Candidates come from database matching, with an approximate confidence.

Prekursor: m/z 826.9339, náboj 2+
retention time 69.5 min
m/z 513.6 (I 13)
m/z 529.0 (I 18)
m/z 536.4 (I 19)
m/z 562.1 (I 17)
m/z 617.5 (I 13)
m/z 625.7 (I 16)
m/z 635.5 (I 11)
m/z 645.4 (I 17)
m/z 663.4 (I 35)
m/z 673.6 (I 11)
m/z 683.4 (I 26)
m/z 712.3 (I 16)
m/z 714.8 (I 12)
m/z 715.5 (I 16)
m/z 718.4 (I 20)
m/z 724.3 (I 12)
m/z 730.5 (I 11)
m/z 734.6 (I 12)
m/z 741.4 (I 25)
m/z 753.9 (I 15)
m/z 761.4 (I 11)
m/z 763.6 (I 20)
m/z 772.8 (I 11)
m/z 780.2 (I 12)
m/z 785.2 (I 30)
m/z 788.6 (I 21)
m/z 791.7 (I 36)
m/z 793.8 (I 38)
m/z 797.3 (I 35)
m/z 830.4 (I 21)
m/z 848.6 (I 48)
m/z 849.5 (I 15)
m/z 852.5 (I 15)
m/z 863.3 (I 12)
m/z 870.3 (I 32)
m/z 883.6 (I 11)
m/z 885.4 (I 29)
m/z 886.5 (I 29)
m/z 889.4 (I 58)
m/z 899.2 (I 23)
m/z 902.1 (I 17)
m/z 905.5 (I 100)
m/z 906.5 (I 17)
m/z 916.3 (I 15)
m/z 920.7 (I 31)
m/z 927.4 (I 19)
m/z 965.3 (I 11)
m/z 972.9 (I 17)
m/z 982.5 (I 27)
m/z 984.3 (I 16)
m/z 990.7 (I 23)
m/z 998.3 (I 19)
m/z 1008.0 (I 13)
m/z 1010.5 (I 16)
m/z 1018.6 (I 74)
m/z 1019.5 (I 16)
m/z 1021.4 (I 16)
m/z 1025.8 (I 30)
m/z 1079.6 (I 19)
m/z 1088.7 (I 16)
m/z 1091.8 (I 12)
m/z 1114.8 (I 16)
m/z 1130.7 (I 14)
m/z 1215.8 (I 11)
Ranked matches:
1. SYSVVVIGGGATGTGTAR (confidence 90%)
Chemical formula: C70H117N21O25 | Monoisotopic mass: 1651.8529 Da | Bond coverage: 8 of 17 | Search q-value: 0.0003 | Stretches of unproven order: S1-V5, G13-R18
Ions assigned: 663.4 y7, 734.6 y8, 791.7 y9, 848.6 y10, 905.5 y11, 1018.6 y12, 536.4 b5, 635.5 b6, 990.7 b11, 1091.8 b12, 645.4 y7-H2O, 617.5 b6-H2O, 730.5 b7-H2O, 1130.7 b13-H2O, 849.5 y10 13C, 906.5 y11 13C, 1019.5 y12 13C

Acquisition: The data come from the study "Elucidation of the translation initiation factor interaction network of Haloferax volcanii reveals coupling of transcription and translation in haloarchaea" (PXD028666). The sample comes from Haloferax volcanii. Conditions of this sample: material: cytoplasmic extract, nickel affinity eluate; extract: His6-tag co-affinity isolation, tryptic digest. Digest: trypsin. The measurements used LTQ Orbitrap Velos as the mass spectrometer and CID for fragmentation. MS2 resolution: low (0.5 m/z tolerance).